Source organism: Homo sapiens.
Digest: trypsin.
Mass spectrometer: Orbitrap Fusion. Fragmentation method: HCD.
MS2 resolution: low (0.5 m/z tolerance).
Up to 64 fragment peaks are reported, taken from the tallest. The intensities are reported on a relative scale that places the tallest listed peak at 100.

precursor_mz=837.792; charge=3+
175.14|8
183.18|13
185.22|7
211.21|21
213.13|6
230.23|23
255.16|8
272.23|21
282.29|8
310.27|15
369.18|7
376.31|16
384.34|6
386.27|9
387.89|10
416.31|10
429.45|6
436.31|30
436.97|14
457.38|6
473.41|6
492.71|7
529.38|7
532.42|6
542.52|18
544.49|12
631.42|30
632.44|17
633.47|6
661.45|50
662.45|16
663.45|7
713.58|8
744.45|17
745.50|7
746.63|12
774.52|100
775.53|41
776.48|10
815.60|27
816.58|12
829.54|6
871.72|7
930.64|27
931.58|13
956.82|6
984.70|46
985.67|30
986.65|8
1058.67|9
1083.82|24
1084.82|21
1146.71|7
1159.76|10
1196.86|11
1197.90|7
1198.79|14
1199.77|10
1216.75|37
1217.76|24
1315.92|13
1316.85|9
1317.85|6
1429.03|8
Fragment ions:
ion	m/z
y1	175.14
y2-NH3	255.16
y2	272.23
y3	386.27
b5²⁺	387.89
b6²⁺	436.31
y4	457.38
b3	532.42
b8²⁺	542.52
y5	544.49
y6	631.42
y6 M+1	632.44
b4	661.45
b4 M+1	662.45
y7	744.45
y7 M+1	745.50
b5	774.52
b5 M+1	775.53
y8	815.60
y8 M+1	816.58
b6	871.72
y9	930.64
y9 M+1	931.58
b7 or b17²⁺	984.70
y10	1058.67
b8	1083.82
y11	1159.76
b9	1196.86
b9 M+1	1197.90
y12	1216.75
y12 M+1	1217.76
y13	1315.92
y13 M+1	1316.85
y14	1429.03
Assignment: [TMT6plex]-NTSEIPLVLVGTQDAISSANPR
Match confidence: 99%
Mods: a TMT 6/10/11-plex tag on the N-terminus; Calculated monoisotopic mass: 2510.3543 Da; Explained intensity: 68%; Cleavages seen: 18 of 21; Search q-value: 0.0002; Protein's organism: Homo sapiens